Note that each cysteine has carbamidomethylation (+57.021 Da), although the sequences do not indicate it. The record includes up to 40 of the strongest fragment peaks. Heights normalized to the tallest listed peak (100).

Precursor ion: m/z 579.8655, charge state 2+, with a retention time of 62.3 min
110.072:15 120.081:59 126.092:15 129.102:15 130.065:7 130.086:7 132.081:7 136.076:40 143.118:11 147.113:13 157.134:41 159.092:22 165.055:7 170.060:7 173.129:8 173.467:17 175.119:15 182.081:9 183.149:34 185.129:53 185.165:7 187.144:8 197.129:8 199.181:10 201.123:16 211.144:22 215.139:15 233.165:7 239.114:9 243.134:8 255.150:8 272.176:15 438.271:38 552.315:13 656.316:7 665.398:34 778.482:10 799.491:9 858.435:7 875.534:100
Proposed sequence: ALVPIIYTIR
Probability: 99%
Also possible: nothing close
PTMs: none; Mass error: -0.7 ppm; Bonds covered: 6 of 9; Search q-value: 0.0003
Fragment ions: 136.076: immonium Y | 157.134: a2 | 175.119: y1 | 183.149: PI-CO internal | 185.129: b2 | 187.144: TI-CO internal | 197.129: VP internal | 211.144: PI internal | 215.139: TI internal | 438.271: y7++ | 552.315: y4 | 665.398: y5 | 778.482: y6 | 875.534: y7

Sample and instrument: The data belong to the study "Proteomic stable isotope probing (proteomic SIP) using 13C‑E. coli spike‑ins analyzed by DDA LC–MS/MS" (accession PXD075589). Fecal and culture pellets lysed in SDS/DTT with sonication, TCA/acetone precipitation, urea resolubilisation, iodoacetamide alkylation, FASP trypsin digestion, desalting; spike-in mixes analysed by nanoLC-MS/MS (XSelect CSH C18) on Orbitrap Fusion in DDA mode. Sample details: organism: mouse gut microbiome with Escherichia coli spike-in; material: feces peptides spiked with E. coli peptides; treatment: 13C-labeled E. coli peptide spike-in; dose: 2 atom% 13C. Digestion was done with trypsin. The mass spectrometer used was Orbitrap Fusion, with HCD as the fragmentation method.